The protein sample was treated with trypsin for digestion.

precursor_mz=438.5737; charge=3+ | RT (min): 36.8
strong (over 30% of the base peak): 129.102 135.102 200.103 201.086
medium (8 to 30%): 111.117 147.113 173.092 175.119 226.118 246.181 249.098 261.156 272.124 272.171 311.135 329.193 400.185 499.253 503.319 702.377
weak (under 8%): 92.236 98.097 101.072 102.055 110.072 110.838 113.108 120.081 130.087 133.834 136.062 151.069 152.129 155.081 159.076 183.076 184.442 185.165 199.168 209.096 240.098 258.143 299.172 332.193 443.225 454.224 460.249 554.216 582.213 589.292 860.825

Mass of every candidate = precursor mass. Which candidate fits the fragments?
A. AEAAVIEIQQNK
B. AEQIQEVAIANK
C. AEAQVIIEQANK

Answer: C, AEAQVIIEQANK.

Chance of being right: 99%
Fragment matches: 147.11 y1, 261.16 y2, 332.19 y3, 460.25 y4, 589.29 y5, 702.38 y6, 201.09 b2, 272.12 b3, 400.19 b4, 499.25 b5, 129.10 y1-H2O, 130.09 y1-NH3, 443.23 y4-NH3, 183.08 b2-H2O, 173.09 a2, 299.17 int. AQV, 101.07 immonium Q, 102.06 immonium E